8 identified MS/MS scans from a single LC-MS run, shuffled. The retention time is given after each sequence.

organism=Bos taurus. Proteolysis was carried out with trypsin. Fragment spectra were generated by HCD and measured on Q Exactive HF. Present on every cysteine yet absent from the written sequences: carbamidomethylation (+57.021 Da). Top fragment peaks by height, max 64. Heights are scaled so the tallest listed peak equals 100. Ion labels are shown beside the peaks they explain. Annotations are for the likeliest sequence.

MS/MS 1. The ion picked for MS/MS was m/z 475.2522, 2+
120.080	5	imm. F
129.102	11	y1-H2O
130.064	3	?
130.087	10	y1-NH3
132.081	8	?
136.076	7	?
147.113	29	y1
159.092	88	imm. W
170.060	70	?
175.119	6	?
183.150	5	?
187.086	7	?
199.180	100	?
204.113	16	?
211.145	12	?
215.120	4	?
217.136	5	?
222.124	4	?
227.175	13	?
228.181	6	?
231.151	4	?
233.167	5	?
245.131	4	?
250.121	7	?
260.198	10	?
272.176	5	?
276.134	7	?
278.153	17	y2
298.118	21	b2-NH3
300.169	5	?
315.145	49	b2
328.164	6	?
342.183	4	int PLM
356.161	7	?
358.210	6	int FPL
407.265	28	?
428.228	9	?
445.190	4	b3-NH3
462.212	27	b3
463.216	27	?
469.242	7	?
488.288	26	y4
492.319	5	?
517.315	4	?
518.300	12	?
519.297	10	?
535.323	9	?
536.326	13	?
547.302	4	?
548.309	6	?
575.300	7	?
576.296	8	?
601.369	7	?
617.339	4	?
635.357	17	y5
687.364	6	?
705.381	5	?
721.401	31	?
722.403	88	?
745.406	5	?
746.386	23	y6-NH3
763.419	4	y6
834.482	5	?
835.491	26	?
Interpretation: WQFPLMK
Conf.: near certain, 99%
RT (min): 50.5

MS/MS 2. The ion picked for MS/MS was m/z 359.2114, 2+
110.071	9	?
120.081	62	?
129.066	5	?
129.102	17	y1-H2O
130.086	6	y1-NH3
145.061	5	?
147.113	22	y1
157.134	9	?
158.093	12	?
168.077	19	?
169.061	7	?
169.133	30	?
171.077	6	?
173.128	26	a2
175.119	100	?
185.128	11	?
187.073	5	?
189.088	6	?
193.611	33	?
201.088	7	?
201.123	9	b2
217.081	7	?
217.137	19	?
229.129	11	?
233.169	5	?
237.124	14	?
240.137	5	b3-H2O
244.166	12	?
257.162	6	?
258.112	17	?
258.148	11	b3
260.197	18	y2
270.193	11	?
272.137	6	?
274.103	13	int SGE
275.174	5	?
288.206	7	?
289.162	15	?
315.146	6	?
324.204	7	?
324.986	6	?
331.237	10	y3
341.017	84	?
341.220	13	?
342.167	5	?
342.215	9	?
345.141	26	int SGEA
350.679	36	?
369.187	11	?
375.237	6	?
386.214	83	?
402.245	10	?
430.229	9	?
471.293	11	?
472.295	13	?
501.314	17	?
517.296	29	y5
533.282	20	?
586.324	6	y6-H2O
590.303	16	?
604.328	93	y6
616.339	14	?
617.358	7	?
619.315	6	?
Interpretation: LSGEALK
Conf.: near certain, 99%
RT (min): 10.5

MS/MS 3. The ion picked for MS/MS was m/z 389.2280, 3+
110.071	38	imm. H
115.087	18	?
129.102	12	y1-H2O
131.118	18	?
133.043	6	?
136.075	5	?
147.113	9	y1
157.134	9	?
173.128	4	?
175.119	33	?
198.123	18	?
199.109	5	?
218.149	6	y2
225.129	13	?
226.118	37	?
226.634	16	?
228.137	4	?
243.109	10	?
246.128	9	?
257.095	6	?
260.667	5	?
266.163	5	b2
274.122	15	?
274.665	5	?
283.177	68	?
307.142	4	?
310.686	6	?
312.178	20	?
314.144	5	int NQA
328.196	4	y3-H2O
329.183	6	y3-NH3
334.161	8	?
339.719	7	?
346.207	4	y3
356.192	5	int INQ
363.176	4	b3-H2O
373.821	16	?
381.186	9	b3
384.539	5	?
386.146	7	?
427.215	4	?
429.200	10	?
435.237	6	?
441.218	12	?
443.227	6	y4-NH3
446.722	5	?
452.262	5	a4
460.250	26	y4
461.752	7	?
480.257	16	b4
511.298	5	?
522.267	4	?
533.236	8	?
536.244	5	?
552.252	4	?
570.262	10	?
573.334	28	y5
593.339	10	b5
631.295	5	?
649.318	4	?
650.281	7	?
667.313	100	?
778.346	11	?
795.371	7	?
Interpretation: HKDVIINQAK
Conf.: near certain, 99%
Likely interfering peptide: ICPQPEEHR (3+, m/z 389.19): 175.119 y1, 274.122 b2, 312.178 y2, 441.218 y3, 570.262 y4, 667.313 y5, 795.371 y6
RT (min): 8.0

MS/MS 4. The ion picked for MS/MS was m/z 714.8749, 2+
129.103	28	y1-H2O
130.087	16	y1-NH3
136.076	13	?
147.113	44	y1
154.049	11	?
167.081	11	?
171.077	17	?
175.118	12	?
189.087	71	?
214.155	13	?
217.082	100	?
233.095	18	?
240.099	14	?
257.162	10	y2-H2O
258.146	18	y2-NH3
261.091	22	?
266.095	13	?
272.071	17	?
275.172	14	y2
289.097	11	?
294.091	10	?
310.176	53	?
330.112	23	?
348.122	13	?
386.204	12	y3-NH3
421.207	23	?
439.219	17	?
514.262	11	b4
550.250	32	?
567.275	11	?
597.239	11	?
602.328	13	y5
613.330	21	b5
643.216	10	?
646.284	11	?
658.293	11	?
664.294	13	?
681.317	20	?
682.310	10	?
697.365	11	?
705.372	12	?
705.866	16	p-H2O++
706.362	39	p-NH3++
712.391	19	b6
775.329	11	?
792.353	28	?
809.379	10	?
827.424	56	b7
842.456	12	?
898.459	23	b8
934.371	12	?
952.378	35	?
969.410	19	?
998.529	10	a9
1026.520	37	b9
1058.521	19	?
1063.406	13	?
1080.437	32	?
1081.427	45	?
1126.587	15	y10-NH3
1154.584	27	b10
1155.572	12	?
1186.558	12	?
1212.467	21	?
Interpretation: REEVVVDAQQQK
Conf.: near certain, 99%
RT (min): 10.3

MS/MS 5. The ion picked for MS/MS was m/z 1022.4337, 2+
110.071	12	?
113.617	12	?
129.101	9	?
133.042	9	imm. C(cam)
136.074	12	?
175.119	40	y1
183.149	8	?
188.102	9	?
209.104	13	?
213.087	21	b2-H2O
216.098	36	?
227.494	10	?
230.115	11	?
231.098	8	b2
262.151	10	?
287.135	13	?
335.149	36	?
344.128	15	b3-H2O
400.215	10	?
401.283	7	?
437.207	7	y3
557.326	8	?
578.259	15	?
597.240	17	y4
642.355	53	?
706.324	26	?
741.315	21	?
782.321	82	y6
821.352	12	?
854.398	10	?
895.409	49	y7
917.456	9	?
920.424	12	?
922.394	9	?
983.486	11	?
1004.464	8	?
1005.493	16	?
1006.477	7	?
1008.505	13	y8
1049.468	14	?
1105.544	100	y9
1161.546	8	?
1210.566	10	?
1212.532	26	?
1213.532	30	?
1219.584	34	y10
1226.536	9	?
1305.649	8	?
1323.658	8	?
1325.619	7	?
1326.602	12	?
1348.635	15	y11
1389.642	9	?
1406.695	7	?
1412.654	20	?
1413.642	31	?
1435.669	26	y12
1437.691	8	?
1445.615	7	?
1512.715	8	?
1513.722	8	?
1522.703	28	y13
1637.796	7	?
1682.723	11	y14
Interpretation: ETMCSSENPILGQCFDR
Conf.: near certain, 99%
Likely interfering peptide: NTALETLHQNSITQVSIYEVDKQDCR (3+, m/z 1021.50): 216.098 b2, 287.135 b3, 335.149 y2, 821.352 y6, 920.424 y7, 1049.468 y8, 1212.532 y9, 1325.619 y10, 1412.654 y11
RT (min): 40.1

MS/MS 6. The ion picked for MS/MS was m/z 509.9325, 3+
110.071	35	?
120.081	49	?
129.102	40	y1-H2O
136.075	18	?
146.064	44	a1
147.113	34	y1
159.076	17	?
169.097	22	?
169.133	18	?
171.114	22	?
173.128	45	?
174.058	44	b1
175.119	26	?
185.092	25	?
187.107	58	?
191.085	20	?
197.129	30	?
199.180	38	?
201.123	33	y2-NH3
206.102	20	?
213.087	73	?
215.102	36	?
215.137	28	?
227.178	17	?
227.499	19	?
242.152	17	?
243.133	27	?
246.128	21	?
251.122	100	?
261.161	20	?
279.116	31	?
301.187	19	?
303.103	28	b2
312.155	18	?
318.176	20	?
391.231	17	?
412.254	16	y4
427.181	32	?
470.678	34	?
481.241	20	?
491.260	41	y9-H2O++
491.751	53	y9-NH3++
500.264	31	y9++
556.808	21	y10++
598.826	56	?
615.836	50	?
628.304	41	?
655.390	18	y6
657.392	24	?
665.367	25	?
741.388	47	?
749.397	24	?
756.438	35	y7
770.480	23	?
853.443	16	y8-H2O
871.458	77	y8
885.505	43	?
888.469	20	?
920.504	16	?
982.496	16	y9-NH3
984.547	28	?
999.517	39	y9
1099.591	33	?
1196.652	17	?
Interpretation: (ac)-MELIQDTSRPPAK
Conf.: near certain, 99%
RT (min): 41.9

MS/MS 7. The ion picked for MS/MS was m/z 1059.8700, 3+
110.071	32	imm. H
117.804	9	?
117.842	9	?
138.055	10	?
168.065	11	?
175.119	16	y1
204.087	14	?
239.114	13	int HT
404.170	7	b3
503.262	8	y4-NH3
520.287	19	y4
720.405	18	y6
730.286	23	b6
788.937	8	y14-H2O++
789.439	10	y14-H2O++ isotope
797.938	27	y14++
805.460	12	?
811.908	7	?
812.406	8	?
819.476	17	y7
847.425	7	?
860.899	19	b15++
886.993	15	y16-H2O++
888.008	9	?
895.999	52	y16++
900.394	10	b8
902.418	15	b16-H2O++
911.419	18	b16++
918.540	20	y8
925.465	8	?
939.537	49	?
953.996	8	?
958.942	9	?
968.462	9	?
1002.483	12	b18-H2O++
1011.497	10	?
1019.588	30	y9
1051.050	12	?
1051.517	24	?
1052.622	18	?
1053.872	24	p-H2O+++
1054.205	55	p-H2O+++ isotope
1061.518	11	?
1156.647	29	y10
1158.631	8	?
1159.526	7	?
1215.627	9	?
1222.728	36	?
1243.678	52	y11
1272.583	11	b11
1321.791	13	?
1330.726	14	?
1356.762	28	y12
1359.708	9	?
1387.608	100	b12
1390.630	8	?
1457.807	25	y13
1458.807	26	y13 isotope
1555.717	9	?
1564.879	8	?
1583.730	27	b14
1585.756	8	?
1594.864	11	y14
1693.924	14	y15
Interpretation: SCRPNDVACVLDPVHTISHTVVSLPTFR
Conf.: near certain, 99%
RT (min): 51.7

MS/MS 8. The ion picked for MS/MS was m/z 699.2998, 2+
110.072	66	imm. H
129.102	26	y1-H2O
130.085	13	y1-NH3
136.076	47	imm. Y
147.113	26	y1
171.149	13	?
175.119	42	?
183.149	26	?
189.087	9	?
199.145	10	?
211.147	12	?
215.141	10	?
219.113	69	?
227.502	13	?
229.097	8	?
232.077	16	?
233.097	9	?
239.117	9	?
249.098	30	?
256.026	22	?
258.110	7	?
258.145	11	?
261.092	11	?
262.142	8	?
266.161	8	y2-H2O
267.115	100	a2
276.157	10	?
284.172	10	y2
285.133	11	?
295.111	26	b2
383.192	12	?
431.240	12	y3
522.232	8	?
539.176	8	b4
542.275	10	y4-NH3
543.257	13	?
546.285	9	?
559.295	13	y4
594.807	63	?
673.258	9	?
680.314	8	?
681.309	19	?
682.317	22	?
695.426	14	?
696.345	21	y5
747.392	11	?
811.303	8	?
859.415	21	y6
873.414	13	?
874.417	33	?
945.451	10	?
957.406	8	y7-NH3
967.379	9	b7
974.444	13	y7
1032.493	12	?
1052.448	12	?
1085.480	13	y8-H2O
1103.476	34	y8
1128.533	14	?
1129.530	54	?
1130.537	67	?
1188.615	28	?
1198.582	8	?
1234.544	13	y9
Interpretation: YMEDYHQFHK
Conf.: near certain, 99%
RT (min): 15.6